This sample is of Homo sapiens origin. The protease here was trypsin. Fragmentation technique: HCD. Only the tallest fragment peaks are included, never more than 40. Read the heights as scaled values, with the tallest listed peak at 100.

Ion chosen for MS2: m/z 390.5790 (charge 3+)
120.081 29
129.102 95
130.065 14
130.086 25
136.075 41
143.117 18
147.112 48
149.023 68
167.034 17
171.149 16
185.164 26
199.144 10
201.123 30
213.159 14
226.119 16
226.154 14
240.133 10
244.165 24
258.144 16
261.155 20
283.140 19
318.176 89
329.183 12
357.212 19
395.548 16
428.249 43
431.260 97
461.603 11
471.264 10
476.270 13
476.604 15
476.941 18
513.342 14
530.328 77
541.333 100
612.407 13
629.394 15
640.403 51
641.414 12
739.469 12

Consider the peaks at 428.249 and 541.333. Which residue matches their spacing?
The step is 113.084; leucine or isoleucine (L/I) has residue mass 113.084 and matches it.

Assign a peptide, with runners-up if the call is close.
KEVAIVVLGNK (prob. 99%)

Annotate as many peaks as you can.
129.102 (y1-H2O), 130.086 (y1-NH3), 147.112 (y1), 171.149 (internal VV-CO), 185.164 (internal IV-CO), 199.144 (internal VV), 213.159 (internal IV), 240.133 (b2-H2O), 258.144 (b2), 261.155 (y2), 318.176 (y3), 357.212 (b3), 428.249 (b4), 431.260 (y4), 513.342 (a5), 530.328 (y5), 541.333 (b5), 612.407 (a6), 629.394 (y6), 640.403 (b6), 739.469 (b7)

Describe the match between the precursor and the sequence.
The mass error is -2.4 ppm, as the calculated m/z is 390.5799.

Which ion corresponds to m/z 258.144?
Assignment for m/z 258.144: b2, i.e. the first 2 residues (KE), charge 1+.

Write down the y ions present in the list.
y1, y2, y3, y4, y5 and y6.

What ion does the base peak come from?
m/z 541.333 = b5; the first 5 residues (KEVAI), charge 1+.